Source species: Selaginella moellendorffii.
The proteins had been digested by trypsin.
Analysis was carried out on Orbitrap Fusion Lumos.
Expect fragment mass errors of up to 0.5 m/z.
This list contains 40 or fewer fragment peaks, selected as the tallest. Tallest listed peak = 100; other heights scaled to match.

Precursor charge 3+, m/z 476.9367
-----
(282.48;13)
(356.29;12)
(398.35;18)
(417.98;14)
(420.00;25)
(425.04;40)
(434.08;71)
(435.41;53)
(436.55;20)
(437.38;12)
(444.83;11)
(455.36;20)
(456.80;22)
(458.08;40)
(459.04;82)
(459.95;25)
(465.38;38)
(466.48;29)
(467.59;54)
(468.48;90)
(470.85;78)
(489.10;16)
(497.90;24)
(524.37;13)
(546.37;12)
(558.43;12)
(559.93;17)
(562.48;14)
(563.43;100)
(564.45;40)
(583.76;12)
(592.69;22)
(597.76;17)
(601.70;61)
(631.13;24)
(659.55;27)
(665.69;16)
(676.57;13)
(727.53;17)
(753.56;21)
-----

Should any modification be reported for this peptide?
No reportable modification.

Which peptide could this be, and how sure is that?
VKHETGTLQFIR (0.99)

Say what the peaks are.
y4++ at 282.48, y7++ at 417.98, b8++ at 434.08, y3 at 435.41, y3 isotope at 436.55, y8++ at 468.48, b9++ at 497.90, y4-NH3 at 546.37, y4 at 563.43, y4 isotope at 564.45, y10++ at 601.70, y11++ at 665.69, y5 at 676.57, b7 at 753.56

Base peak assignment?
Ion y4 is the peak at m/z 563.43: the last 4 residues (QFIR), charge 1+.